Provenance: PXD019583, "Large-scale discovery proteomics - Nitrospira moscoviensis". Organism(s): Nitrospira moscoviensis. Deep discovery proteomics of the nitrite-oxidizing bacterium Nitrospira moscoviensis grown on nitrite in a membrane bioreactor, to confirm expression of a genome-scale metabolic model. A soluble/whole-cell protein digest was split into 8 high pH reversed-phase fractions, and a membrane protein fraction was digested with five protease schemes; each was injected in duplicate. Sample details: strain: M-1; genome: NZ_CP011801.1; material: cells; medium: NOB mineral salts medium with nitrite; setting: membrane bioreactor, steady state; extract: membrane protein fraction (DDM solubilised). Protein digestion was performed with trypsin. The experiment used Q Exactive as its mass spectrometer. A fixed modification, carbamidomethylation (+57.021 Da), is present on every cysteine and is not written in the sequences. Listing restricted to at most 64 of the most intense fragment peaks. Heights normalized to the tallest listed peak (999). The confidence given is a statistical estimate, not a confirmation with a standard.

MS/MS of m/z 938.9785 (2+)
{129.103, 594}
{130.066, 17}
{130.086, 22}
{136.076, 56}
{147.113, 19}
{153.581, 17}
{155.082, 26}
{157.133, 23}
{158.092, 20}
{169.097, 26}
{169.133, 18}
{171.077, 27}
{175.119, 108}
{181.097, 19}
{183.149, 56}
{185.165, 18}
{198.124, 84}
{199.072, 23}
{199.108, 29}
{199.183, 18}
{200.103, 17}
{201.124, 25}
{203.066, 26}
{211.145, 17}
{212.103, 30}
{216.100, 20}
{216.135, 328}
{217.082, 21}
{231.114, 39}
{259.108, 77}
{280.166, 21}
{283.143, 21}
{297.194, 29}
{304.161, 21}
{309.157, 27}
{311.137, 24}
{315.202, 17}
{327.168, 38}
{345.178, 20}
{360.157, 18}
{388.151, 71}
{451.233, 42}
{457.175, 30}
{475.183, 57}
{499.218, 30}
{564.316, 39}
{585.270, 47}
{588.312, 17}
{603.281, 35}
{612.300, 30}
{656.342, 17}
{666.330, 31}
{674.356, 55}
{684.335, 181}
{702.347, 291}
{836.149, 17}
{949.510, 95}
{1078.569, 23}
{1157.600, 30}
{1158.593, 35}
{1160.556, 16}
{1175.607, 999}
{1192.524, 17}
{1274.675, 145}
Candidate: [Gln->pyro-Glu]-QFESKVPEGSQILFER
Probability correct: 99%
Other candidates: n/a
Modified residues: cyclisation to pyroglutamate on the N-terminus
Calculated mass: 1875.9367 Da
Mass error: +3.1 ppm
Explained intensity: 70%
Bonds covered: 10 of 15
Protein match: Protein translocase subunit SecD (secD, A0A0K2GGE0)
Residues: 235-250
Measured neutral mass: 1875.942 Da
Order not shown by the fragments: Q1-F2, P7-E8, G9-I12
Annotation:
{129.103, 594} [unknown]
{130.066, 17} [unknown]
{130.086, 22} [unknown]
{136.076, 56} [unknown]
{147.113, 19} [unknown]
{153.581, 17} [unknown]
{155.082, 26} [unknown]
{157.133, 23} [unknown]
{158.092, 20} [y1-NH3+]
{169.097, 26} [unknown]
{169.133, 18} [unknown]
{171.077, 27} [unknown]
{175.119, 108} [y1+]
{181.097, 19} [unknown]
{183.149, 56} [unknown]
{185.165, 18} [unknown]
{198.124, 84} [SK-H2O internal]
{199.072, 23} [ES-H2O internal]
{199.108, 29} [unknown]
{199.183, 18} [unknown]
{200.103, 17} [unknown]
{201.124, 25} [unknown]
{203.066, 26} [unknown]
{211.145, 17} [unknown]
{212.103, 30} [unknown]
{216.100, 20} [SQ internal]
{216.135, 328} [SK internal]
{217.082, 21} [ES internal]
{231.114, 39} [a2+]
{259.108, 77} [b2+]
{280.166, 21} [unknown]
{283.143, 21} [unknown]
{297.194, 29} [SKV-H2O internal]
{304.161, 21} [y2+]
{309.157, 27} [unknown]
{311.137, 24} [unknown]
{315.202, 17} [SKV internal]
{327.168, 38} [ESK-H2O internal]
{345.178, 20} [ESK internal]
{360.157, 18} [a3+]
{388.151, 71} [b3+]
{451.233, 42} [y3+]
{457.175, 30} [b4-H2O+]
{475.183, 57} [b4+]
{499.218, 30} [PEGSQ internal]
{564.316, 39} [y4+]
{585.270, 47} [b5-H2O+]
{588.312, 17} [y10++]
{603.281, 35} [b5+]
{612.300, 30} [PEGSQI internal]
{656.342, 17} [unknown]
{666.330, 31} [unknown]
{674.356, 55} [a6+]
{684.335, 181} [b6-H2O+]
{702.347, 291} [b6+]
{836.149, 17} [unknown]
{949.510, 95} [y8+]
{1078.569, 23} [unknown]
{1157.600, 30} [y10-H2O+]
{1158.593, 35} [y10-NH3+]
{1160.556, 16} [unknown]
{1175.607, 999} [y10+]
{1192.524, 17} [unknown]
{1274.675, 145} [y11+]